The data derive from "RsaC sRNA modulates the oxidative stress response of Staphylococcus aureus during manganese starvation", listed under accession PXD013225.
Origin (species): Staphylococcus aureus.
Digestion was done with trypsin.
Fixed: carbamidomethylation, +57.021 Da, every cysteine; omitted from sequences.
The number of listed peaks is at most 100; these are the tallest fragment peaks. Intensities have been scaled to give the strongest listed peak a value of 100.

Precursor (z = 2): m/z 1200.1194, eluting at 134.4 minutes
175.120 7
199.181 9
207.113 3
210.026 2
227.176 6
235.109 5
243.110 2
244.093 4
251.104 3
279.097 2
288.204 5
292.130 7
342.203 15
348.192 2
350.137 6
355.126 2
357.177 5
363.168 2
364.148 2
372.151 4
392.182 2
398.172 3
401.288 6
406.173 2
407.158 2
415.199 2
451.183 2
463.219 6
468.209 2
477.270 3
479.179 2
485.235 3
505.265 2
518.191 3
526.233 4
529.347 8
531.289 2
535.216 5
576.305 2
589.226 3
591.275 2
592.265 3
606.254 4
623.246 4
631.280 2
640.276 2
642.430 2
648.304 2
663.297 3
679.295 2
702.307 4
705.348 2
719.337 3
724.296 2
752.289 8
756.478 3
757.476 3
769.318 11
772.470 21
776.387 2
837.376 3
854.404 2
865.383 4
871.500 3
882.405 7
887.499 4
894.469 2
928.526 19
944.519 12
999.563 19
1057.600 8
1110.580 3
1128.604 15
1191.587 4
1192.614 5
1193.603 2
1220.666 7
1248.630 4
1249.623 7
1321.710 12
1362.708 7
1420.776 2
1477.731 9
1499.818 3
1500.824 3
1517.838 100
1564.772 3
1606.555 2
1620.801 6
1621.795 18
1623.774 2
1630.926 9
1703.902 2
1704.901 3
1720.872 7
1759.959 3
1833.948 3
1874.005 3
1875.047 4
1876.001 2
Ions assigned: 175.120 (y1 +R); 288.204 (y2 +I); 401.288 (y3 +I); 772.470 (y7); 887.499 (y8 +N(+0.98)); 944.519 (y9 +G); 1057.600 (y10 +L); 1220.666 (y11 +Y); 1321.710 (y12 +T); 1420.776 (y13 +V); 1517.838 (y14 +P); 1630.926 (y15 +I); 1759.959 (y16 +E); 1874.005 (y17 +N); 235.109 (b2 +YA); 398.172 (b3 +Y); 526.233 (b4 +Q); 640.276 (b5 +N); 769.318 (b6 +E); 882.405 (b7 +I); 1499.818 (y14-H2O); 623.246 (b5-NH3); 752.289 (b6-NH3); 865.383 (b7-NH3); 207.113 (a2); 854.404 (a7); 199.181 (int II-CO); 227.176 (int II); 243.110 (int QN); 244.093 (int NE); 292.130 (int YQ); 357.177 (int NEI); 363.168 (int AYQ); 372.151 (int QNE); 406.173 (int YQN); 477.270 (int VTYL); 485.235 (int QNEI); 535.216 (int YQNE); 1500.824 (y14-H2O isotope)
Proposed sequence: YAYQNEIPVTYLGN(+0.98)GSNIIIR [99%]
Calculated monoisotopic mass: 2398.2169 Da | Precursor mass error: +3.1 ppm | Cleavages seen: 16 of 20 | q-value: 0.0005 | Observed mass: 2398.224 Da | Residues whose order the peaks leave open: Y1-A2, G15-I18